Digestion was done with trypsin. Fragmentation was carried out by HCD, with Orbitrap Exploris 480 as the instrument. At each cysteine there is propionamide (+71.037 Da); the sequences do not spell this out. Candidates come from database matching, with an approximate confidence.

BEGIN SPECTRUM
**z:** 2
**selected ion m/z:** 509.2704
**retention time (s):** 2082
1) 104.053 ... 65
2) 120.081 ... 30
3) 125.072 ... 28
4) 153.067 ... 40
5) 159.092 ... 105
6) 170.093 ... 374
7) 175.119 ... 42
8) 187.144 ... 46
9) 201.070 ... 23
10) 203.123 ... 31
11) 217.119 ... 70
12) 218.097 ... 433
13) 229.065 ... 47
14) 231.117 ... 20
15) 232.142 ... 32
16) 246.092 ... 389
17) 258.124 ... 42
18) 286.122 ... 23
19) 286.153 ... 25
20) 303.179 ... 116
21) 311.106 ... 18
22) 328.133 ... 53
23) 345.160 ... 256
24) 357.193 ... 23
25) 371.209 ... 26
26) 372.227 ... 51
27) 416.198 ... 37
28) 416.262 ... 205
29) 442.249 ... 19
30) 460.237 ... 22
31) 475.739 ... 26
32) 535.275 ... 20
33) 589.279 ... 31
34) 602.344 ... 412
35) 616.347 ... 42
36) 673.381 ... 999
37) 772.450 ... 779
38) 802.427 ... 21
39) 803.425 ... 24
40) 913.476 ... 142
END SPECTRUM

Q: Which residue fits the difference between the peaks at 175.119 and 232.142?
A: Difference 57.023, in line with glycine (G) (residue mass 57.021).

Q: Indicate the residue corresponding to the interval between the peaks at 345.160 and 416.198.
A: Spacing 71.038 -> alanine (A), residue mass 71.037.

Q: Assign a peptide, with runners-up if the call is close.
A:
- NMVAWLAGR, probability 99%

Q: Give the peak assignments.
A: 104.053 Imm-M; 159.092 Imm-W; 175.119 y1; 203.123 int MV-CO; 218.097 a2; 229.065 b2-NH3; 231.117 int MV; 232.142 y2; 246.092 b2; 258.124 int AW; 286.153 y3-NH3; 303.179 y3; 328.133 b3-NH3; 345.160 b3; 357.193 int VAW; 371.209 int AWL; 416.198 b4; 416.262 y4; 442.249 int AWLA; 602.344 y5; 673.381 y6; 772.450 y7

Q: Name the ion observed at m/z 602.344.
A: The identity of the m/z 602.344 peak is y5: the last 5 residues (WLAGR), charge 1+.

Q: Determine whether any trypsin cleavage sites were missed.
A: Zero.